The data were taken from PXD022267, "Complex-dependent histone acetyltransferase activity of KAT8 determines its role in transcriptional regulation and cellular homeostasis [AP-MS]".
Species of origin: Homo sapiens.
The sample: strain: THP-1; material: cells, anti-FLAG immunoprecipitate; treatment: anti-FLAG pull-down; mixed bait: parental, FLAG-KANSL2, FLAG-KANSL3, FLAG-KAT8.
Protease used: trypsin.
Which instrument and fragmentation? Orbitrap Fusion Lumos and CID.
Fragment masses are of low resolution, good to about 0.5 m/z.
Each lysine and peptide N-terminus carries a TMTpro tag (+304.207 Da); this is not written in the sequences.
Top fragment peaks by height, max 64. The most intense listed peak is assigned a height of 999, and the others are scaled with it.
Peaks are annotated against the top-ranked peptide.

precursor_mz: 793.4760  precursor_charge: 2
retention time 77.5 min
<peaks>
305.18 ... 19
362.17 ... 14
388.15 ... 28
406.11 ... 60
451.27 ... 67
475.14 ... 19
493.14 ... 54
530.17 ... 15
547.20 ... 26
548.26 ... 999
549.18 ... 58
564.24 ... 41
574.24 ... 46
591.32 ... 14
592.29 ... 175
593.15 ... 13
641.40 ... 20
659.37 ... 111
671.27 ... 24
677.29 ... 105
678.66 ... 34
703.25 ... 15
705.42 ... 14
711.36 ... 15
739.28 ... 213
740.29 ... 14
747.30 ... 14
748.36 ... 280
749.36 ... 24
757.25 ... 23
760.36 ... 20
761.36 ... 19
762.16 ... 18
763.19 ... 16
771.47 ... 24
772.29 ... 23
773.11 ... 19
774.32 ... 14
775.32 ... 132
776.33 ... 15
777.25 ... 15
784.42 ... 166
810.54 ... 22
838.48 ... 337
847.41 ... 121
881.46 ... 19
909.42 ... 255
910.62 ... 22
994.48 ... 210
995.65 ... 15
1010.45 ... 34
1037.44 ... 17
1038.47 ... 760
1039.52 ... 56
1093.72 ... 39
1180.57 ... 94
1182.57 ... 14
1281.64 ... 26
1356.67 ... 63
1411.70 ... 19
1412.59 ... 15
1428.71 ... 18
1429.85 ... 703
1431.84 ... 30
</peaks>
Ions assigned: 451.27 -> y1; 548.26 -> y2; 677.29 -> y3; 748.36 -> y4; 847.41 -> y5; 994.48 -> y6; 547.20 -> y7^2; 1180.57 -> y8; 406.11 -> b1; 493.14 -> b2; 592.29 -> b3; 739.28 -> b4; 838.48 -> b5; 909.42 -> b6; 1038.47 -> b7; 659.37 -> y3-18; 574.24 -> b3-18; 564.24 -> a3; 1010.45 -> a7; 784.42 -> p-18^2; 549.18 -> y2 M+1; 593.15 -> b3 M+1; 740.29 -> b4 M+1; 749.36 -> y4 M+1; 910.62 -> b6 M+1; 995.65 -> y6 M+1; 1039.52 -> b7 M+1
Putative peptide: TSVFVAEPK [99%]
Matched intensity: 74%; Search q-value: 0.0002; Neutral mass: 1584.937 Da; Order not shown by the fragments: none